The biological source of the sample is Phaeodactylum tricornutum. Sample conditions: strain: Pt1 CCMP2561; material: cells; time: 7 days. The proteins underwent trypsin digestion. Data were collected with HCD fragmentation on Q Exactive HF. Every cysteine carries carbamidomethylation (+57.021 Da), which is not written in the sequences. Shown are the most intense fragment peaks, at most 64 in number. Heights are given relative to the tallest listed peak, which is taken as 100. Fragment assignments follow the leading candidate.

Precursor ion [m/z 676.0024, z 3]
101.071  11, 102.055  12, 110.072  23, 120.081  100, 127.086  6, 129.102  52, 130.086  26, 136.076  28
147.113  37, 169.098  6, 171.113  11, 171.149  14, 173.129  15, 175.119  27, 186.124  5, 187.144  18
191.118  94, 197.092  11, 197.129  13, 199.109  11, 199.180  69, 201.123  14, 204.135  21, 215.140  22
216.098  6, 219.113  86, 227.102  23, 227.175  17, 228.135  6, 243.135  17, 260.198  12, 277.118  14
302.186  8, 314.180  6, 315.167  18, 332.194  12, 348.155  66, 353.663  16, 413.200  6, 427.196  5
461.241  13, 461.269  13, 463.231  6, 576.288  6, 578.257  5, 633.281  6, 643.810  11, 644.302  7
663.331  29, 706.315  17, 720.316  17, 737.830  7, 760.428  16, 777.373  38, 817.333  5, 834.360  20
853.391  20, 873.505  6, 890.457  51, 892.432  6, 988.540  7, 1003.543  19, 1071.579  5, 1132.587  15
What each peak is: 147.11 [y1]; 204.14 [y2]; 332.19 [y3]; 461.24 [y4]; 633.28 [y6]; 720.32 [y7]; 834.36 [y8]; 737.83 [y13^2]; 227.18 [b2]; 129.10 [y1-H2O]; 130.09 [y1-NH3]; 186.12 [y2-H2O]; 314.18 [y3-H2O]; 315.17 [y3-NH3]; 817.33 [y8-NH3]; 199.18 [a2]; 463.23 [int(PEVH)]; 578.26 [int(PEVHD)]; 706.32 [int(PEVHDQ)]; 101.07 [imm Q]; 102.06 [imm E]; 110.07 [imm H]; 120.08 [imm F]
Best hit: ILPEVHDQFLNSGDEQGK
Chance of being right: 99%
Mods: none | Monoisotopic mass: 2024.9803 Da | Error: +2.5 ppm | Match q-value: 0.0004 | Measured neutral mass: 2024.985 Da
Probable co-eluting peptide: AFEILNSDSQVK/2 at m/z 675.85, with 219.11 [b2]; 348.16 [b3]; 461.27 [y4]; 663.33 [y6]; 777.37 [y7]; 890.46 [y8]; 1003.54 [y9]; 1132.59 [y10]